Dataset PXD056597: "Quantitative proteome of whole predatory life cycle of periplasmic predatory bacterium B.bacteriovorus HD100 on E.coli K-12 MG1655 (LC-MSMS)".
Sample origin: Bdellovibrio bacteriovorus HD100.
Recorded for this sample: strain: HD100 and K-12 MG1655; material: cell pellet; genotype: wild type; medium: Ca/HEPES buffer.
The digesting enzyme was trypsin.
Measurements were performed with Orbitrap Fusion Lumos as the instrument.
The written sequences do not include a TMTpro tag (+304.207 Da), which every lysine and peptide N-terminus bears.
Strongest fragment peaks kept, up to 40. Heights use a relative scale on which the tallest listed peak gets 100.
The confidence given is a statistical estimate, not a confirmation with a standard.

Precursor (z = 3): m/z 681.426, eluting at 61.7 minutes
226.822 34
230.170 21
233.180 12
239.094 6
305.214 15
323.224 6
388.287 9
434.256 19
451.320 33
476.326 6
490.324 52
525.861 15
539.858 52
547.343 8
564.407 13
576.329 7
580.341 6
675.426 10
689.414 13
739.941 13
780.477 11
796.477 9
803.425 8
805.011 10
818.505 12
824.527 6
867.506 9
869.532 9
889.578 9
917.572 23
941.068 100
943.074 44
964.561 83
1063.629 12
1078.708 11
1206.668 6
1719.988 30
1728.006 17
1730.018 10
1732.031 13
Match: ELKVPSSELK (confidence 99%)
Chemical formula: C74[13C]21H163N15[15N]6O26; Calculated monoisotopic mass: 2041.2605 Da; Intensity explained: 45%; Bonds covered: 8 of 9; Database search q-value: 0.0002; Species: Bdellovibrio bacteriovorus; Neutral mass: 2041.256 Da; Residues the ladder does not order: S7-E8
Identified fragments:
* 451.320 = y_1
* 564.407 = y_2
* 780.477 = y_4
* 867.506 = y_5
* 964.561 = y_6
* 1063.629 = y_7
* 805.011 = y_9^2
* 434.256 = b_1
* 547.343 = b_2
* 490.324 = b_3^2
* 1078.708 = b_4
* 539.858 = b_4^2
* 739.941 = b_8^2
* 796.477 = b_9^2
* 305.214 = intact tag